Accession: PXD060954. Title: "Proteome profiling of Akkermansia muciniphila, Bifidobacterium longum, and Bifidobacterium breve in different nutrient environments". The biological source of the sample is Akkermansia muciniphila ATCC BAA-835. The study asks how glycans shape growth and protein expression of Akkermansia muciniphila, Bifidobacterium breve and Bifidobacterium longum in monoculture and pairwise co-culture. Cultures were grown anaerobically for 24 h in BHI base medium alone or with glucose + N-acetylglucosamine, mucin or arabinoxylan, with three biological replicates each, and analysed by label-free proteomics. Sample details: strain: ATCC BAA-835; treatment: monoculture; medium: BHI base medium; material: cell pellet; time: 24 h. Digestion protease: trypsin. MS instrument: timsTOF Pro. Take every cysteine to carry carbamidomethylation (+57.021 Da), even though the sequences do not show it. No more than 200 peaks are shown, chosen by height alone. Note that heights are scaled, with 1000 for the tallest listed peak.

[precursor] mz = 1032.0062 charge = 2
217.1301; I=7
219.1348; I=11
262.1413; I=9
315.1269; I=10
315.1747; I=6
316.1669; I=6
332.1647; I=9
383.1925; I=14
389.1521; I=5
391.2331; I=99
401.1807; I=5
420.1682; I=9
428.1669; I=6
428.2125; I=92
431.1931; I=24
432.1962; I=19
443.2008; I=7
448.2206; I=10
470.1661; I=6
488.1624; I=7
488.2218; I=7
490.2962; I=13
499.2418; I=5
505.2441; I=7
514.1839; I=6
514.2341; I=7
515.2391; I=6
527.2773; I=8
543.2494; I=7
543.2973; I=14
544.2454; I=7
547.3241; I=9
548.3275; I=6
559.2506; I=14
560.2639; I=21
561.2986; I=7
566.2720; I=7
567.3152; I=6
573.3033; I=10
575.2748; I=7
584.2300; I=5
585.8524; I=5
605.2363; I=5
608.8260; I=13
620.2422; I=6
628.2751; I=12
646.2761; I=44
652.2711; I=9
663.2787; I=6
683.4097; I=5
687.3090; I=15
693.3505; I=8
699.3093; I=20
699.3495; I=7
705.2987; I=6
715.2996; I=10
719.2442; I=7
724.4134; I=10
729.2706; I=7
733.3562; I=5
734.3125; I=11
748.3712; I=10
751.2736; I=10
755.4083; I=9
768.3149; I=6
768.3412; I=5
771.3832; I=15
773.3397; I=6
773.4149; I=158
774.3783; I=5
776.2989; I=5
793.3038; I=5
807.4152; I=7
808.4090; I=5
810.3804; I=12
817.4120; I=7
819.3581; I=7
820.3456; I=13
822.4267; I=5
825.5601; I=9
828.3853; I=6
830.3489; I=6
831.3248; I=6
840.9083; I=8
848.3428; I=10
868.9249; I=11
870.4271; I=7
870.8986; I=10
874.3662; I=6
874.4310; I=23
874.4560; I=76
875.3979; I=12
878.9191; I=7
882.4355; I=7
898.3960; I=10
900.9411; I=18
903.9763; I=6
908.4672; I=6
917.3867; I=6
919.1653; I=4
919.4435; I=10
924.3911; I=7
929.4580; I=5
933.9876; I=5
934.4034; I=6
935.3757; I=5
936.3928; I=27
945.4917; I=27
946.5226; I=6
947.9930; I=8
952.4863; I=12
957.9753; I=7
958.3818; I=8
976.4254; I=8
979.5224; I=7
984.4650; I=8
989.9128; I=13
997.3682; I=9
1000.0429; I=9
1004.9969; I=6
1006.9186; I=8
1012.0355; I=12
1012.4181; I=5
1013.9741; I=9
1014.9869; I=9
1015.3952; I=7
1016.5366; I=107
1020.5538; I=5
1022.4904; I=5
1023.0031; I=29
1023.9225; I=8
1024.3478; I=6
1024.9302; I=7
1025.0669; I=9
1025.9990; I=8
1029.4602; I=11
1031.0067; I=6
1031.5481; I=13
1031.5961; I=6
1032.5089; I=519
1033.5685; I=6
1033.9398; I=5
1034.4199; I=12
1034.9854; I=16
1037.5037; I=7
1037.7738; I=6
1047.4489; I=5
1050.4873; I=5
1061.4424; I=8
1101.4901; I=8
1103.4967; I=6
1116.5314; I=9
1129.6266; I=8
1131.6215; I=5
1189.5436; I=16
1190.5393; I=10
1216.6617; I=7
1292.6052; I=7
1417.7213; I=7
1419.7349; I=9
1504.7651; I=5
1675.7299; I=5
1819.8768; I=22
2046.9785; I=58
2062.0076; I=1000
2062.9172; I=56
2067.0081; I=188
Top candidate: MLADQSSNSIAATPEGVPFK
Match confidence: very high
Modifications: none
Chemical formula: C89H143N23O31S
Mass error: -3.0 ppm
Intensity explained: 24%
Organism: Akkermansia muciniphila
Precursor neutral mass: 2061.998 Da
Order not fixed by the main ion series: M1-A3, S7-N8, P14-E15, P18-K20
Peaks accounted for:
mz,ion
315.1269,internal ADQ
316.1669,b3
383.1925,internal PEGV
391.2331,y3
428.2125,internal LADQ
431.1931,b4
490.2962,y4
547.3241,y5
548.3275,y5 M+1
559.2506,b5
608.8260,y12++
628.2751,b6-H2O
646.2761,b6
715.2996,b7-H2O
755.4083,y7-H2O
773.4149,y7
874.4310,y17++
874.4560,y8
900.9411,y18-H2O++
934.4034,b9
945.4917,y9
957.9753,y19-NH3++
1016.5366,y10
1023.0031,p-H2O++
1029.4602,b10-H2O
1101.4901,b11-NH3
1129.6266,y11
1189.5436,b12
1190.5393,b12 M+1
1216.6617,y12
1417.7213,y14
1504.7651,y15